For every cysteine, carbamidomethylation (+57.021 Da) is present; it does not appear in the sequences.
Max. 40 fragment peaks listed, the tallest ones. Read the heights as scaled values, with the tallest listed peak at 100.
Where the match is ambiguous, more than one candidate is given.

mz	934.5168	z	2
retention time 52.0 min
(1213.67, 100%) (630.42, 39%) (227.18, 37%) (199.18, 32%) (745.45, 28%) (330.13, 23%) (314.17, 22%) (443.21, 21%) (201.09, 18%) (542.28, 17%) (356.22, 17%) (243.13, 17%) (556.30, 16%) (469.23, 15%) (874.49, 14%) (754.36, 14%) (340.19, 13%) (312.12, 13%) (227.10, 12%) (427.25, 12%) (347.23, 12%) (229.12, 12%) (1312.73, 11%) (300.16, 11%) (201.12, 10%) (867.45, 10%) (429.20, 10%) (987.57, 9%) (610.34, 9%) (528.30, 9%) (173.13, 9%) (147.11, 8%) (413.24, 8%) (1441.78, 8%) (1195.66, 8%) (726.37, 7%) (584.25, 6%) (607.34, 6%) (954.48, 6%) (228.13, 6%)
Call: LLEAEVPEIEDGLISIK (0.99)
PTMs: none
Formula: C84H142N18O29
Monoisotopic mass: 1867.0190 Da
Bonds covered: 11 of 16
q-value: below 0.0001
Protein match: Transcription termination/antitermination protein NusA (nusA, A0A0H5AZ70)
Residues: 217-233
Organism: Prevotella intermedia
Precursor neutral mass: 1867.019 Da
Identified fragments: 147.11 is y1 | 347.23 is y3 | 630.42 is y6 | 745.45 is y7 | 874.49 is y8 | 987.57 is y9 | 1213.67 is y11 | 607.34 is y11^2 | 1312.73 is y12 | 1441.78 is y13 | 227.18 is b2 | 356.22 is b3 | 427.25 is b4 | 556.30 is b5 | 1195.66 is y11-H2O | 199.18 is a2 | 528.30 is a5 | 173.13 is internal-IS-CO | 201.09 is internal-EA | 201.12 is internal-IS | 227.10 is internal-PE | 229.12 is internal-EV | 243.13 is internal-LE | 300.16 is internal-AEV | 312.12 is internal-EAE-H2O | 314.17 is internal-LEA | 330.13 is internal-EAE | 340.19 is internal-PEI | 429.20 is internal-EAEV | 443.21 is internal-LEAE | 469.23 is internal-PEIE | 584.25 is internal-PEIED

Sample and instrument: Species: Prevotella intermedia ATCC 25611 = DSM 20706. Sample details: strain: ATCC 25611; medium: brain-heart infusion and tryptic soy broth with hemin, vitamin K and cysteine; time: 24 h growth. The sample was digested using trypsin. The mass spectrometer was Orbitrap Fusion Lumos.